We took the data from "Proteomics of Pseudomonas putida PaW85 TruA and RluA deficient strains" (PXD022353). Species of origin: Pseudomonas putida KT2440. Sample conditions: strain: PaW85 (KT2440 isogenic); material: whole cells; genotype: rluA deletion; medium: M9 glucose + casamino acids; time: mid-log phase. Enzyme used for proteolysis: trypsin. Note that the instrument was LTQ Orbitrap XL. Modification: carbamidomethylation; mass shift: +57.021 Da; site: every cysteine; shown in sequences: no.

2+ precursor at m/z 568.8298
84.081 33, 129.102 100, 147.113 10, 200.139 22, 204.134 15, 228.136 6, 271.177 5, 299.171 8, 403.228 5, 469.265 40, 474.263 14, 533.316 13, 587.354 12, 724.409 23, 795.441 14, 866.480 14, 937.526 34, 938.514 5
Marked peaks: y1 +K 147.113; y2 +G 204.134; y5 +AGA 403.228; y6 +A 474.263; y7 +L 587.354; y8 +H 724.409; y9 +A 795.441; y10 +A 866.480; y11 +A 937.526; y11++ 469.265; y12++ +K 533.316; b2 +AK 200.139; b3 +A 271.177; y1-H2O 129.102; immonium K-NH3 84.081
First choice: AKAAAHLAAGAGK (almost certain)
Modifications: none | Chemical formula: C49H85N17O14 | Theoretical neutral mass: 1135.6462 Da | Matched intensity: 95% | Cleavages seen: 10 of 12 | Protein match: Glyceraldehyde-3-phosphate dehydrogenase (gapA, Q88P44) | Organism: Pseudomonas putida